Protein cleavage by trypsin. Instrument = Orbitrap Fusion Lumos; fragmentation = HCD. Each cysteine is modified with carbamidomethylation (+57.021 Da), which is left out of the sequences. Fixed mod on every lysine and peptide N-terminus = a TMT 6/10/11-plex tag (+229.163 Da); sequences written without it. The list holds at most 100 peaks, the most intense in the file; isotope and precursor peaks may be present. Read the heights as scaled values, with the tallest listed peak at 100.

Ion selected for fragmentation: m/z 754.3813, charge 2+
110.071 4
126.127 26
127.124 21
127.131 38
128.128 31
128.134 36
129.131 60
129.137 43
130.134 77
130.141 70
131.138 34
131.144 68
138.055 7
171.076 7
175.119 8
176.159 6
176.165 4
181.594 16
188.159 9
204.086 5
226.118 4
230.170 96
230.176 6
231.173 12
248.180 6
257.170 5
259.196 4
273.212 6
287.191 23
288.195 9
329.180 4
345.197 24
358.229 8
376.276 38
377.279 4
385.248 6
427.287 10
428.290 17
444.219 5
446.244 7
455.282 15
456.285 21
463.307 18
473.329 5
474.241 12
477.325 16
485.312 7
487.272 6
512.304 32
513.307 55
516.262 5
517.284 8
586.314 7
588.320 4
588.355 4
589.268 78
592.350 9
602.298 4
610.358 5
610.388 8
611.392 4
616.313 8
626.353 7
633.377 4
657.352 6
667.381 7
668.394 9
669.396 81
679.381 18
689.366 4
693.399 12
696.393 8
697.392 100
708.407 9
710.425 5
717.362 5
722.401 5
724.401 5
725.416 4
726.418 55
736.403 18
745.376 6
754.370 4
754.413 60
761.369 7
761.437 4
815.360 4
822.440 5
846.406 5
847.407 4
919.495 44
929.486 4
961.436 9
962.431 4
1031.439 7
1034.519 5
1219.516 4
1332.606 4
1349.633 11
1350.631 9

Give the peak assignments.
y1 +K (376.276) | y2 +T (477.325) | y4 +SE (693.399) | y5 +E (822.440) | y6 +P (919.495) | y7 +D (1034.519) | b1 +D (345.197) | b2 +E (474.241) | b3 +D (589.268) | b5 +PE (815.360) | b7 +SE (1031.439) | y3-18 (588.355) | a2 (446.244) | precursor-18^2+ (745.376) | whole tag (230.170) | tag reporter (126.127) | tag reporter (127.124) | tag reporter (127.131) | tag reporter (128.128) | tag reporter (128.134) | tag reporter (129.131) | tag reporter (129.137) | tag reporter (130.134) | tag reporter (130.141) | tag reporter (131.138) | tag reporter (131.144) | whole tag 13C (231.173) | y1 13C (377.279)

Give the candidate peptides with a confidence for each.
1) DEDPESETK (confidence 99%)

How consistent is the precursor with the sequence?
The calculated m/z equals 754.3800; accordingly, the error equals +1.7 ppm.

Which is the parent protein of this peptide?
Outer dynein arm-docking complex subunit 2 (ODAD2, A0A480NQN9), residues 163 to 171 (not unique: other genes encoding it, 8).